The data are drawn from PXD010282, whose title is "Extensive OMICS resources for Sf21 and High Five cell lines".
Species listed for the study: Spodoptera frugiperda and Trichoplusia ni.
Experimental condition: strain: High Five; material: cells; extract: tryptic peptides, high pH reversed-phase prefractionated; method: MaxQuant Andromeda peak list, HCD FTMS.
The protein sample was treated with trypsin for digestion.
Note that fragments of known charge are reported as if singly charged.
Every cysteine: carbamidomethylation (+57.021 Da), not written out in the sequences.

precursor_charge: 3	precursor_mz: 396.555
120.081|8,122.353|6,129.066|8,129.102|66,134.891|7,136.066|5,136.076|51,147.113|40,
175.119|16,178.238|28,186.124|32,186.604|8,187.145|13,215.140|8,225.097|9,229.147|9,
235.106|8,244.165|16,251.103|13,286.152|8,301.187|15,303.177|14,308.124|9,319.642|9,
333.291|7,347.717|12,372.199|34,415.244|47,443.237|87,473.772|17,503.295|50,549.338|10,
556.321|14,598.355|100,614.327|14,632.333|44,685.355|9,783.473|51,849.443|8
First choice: RSQALESLQR
Estimated confidence: confident, 99%
Mods: none
Molecular formula: C48H86N18O17
Monoisotopic mass: 1186.6418 Da
Intensity explained: 37%
Cleavages seen: 6 of 9
Species: Trichoplusia ni
Neutral mass: 1186.643 Da
Residues whose order the peaks leave open: R1-Q3, S7-L8
Peak identities: y1 (175.119), y2 (303.177), y4 (503.295), y5 (632.333), b3 (372.199), b3^2+ (186.604), b4 (443.237), b5 (556.321), y2-17 (286.152), y5-18 (614.327), a4 (415.244)